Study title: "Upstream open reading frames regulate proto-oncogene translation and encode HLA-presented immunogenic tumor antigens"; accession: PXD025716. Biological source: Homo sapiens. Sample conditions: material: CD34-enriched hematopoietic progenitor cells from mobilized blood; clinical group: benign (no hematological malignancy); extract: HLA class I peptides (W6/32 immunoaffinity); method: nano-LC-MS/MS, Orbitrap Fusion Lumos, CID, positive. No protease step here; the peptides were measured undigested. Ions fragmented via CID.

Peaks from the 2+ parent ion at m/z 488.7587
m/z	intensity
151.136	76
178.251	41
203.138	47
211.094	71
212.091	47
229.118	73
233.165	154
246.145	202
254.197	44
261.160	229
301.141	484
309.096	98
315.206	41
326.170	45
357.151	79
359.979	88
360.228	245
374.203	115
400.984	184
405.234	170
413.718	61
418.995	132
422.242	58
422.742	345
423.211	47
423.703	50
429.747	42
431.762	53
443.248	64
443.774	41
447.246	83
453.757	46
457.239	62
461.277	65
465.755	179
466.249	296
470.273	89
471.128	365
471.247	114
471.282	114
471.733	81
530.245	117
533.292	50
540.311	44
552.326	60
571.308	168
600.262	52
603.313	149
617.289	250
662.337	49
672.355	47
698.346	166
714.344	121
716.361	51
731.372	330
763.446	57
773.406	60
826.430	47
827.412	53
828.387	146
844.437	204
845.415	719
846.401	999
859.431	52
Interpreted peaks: 246.145 (y2 +NI); 374.203 (y4 +GA); 617.289 (y6 +EN); 716.361 (y7 +V); 261.160 (b2 +FL); 360.228 (b3 +V); 603.313 (b5 +EN); 731.372 (b7 +GA); 845.415 (b8 +N); 229.118 (y2-NH3); 600.262 (y6-NH3); 698.346 (y7-H2O); 714.344 (b7-NH3); 827.412 (b8-H2O); 828.387 (b8-NH3); 233.165 (a2); 357.151 (NGAN internal)
Assignment: FLVENGANI
Conf.: 0.99
Mods: none; Theoretical neutral mass: 975.5025 Da; Precursor error: +0.3 ppm; Backbone bonds with an ion: 5 of 8; Protein: Protein phosphatase 1 regulatory subunit 12A (PPP1R12A, O14974); Protein positions: 91-99; Protein's organism: Homo sapiens; Observed mass: 975.503 Da; Order not fixed by the main ion series: F1-L2, E4-N5, G6-A7
Probably mixed in: SLIEQTTAL, charge 2, m/z 488.27; its peaks: 203.138 (y2); 405.234 (y4); 443.248 (b4); 533.292 (y5); 571.308 (b5); 662.337 (y6); 672.355 (b6); 773.406 (b7); 844.437 (b8)